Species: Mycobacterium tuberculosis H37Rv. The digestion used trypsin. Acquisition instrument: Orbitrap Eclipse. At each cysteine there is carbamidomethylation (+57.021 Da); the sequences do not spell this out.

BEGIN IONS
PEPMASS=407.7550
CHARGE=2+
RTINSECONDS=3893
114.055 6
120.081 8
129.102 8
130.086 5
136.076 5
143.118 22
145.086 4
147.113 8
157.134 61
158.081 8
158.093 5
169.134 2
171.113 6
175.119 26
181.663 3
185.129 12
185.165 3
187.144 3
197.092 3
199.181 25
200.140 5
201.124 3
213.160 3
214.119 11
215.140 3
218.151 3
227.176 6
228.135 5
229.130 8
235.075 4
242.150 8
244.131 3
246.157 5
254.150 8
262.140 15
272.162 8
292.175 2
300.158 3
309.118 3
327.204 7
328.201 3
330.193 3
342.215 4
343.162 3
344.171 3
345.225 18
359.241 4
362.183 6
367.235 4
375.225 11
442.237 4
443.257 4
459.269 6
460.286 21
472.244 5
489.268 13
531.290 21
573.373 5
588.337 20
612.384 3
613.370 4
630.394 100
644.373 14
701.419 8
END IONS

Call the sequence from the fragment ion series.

In neutral form, the 2+ precursor at m/z 407.7550 has a mass of 813.495 Da.

Reading from the C-terminal end, the y series starts at water plus a proton (19.018):
y1 147.113: +128.095 = K
y2 262.140: +115.027 = D
y3 375.225: +113.085 = L/I
y4 489.268: +114.043 = N
y5 588.337: +99.069 = V
y6 701.419: +113.082 = L/I
MH+ exceeds the last y ion by 113.08, corresponding to L/I

The matching sequence is LLVNLDK, which has a calculated mass of 813.496 Da. The mass differences alone cannot distinguish L from I.

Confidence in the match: 0.99
What each peak is: 129.102 -> y1-H2O; 130.086 -> y1-NH3; 147.113 -> y1; 199.181 -> a2; 227.176 -> b2; 244.131 -> y2-H2O; 262.140 -> y2; 375.225 -> y3; 472.244 -> y4-NH3; 489.268 -> y4; 588.337 -> y5; 701.419 -> y6